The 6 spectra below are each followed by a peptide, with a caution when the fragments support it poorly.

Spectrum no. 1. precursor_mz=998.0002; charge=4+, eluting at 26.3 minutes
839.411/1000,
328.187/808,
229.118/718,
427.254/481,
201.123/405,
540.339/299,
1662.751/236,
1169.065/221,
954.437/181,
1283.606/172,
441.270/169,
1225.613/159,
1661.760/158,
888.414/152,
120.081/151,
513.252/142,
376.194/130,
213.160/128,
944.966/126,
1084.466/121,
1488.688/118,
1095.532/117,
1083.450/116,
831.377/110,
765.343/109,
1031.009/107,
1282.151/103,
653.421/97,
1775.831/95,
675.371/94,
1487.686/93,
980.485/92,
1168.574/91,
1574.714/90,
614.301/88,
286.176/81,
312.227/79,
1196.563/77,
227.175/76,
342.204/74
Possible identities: no reliable match

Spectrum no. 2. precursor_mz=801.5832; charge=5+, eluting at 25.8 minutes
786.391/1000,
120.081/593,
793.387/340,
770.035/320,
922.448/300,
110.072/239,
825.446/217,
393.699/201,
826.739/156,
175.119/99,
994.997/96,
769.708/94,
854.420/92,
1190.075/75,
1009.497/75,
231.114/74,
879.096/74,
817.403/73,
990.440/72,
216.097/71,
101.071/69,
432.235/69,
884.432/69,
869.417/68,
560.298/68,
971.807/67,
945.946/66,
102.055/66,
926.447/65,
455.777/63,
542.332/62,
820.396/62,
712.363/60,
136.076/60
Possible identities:
#1 ERPEISLPSDFEHTIHVGFDAVTGEFTGM(+15.99)PEQWAR at M+2	0.90
Annotated peaks:
101.071  imm Q
102.055  a1
110.072  imm H
120.081  imm F
175.119  y1
393.699  y6(2+)
432.235  y3
560.298  y4
712.363  b6
769.708  b20(3+)
770.035  b20(3+) iso1
786.391  y6
793.387  b21(3+)
825.446  b7
879.096  b24(3+)
926.447  y8-64
990.440  y8

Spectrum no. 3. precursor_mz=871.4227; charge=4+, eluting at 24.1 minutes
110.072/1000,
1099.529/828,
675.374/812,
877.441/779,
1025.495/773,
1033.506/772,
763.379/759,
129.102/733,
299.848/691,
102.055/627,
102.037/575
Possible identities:
#1 KEEQEVQATLESEEVDLNAGLHGN(+0.98)WTLENAK	0.55
Annotated peaks:
102.055  imm E
110.072  imm H
129.102  y1-18
675.374  y6
763.379  y14(2+)
877.441  y16(2+)
1025.495  b9-18
1033.506  y9
1099.529  y20(2+)

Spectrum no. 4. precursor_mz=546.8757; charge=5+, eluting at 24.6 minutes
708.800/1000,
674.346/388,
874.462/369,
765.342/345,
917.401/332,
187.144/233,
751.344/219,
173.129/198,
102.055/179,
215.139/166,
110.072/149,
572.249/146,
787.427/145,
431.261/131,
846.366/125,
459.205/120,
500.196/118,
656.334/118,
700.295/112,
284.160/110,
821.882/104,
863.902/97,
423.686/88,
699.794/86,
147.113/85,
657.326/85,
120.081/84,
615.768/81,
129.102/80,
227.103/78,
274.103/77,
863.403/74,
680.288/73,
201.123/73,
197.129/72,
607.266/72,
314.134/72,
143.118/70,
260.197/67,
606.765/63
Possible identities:
#1 TDLEIQYETLSEEM(+15.99)TYLKKNHK at M+1	0.30
Annotated peaks:
102.055  imm E
110.072  imm H
129.102  y1-18
147.113  y1
459.205  b4
863.403  b7

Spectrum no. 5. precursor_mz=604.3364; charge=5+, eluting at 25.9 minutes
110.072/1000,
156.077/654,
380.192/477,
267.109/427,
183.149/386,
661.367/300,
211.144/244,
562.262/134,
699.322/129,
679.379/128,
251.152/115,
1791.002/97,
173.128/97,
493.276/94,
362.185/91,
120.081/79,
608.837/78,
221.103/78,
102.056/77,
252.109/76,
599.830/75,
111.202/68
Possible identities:
#1 EHLLVSIPLLINHLQAESIVVHTYAAH	0.90
Annotated peaks:
102.056  a1
110.072  imm H
156.077  y1
183.149  int(IP-28)
211.144  int(IP)
251.152  int(HL)
252.109  int(NH)
267.109  b2
362.185  b3-18
380.192  b3
493.276  b4
562.262  y5
661.367  b6-18
679.379  b6
699.322  y6

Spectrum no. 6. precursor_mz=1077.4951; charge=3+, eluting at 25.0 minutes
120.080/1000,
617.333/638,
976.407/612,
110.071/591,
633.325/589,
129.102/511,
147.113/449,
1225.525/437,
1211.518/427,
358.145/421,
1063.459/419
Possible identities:
#1 HGFESGDFVSFSEVQGM(+15.99)VELNGNQPMEIK at M+2	0.30
#2 HGFESGDFVSFSEVQGMVELNGNQPM(+15.99)EIK at M+2	0.25
Too few site-determining ions to place the modification firmly.
Annotated peaks, taking the likeliest candidate:
110.071  imm H
120.080  imm F
129.102  y1-18
147.113  y1
358.145  int(PME)
617.333  y5
976.407  b9
1063.459  b10

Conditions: Organism: Homo sapiens. The sample was digested using trypsin. Setup: Q Exactive, HCD.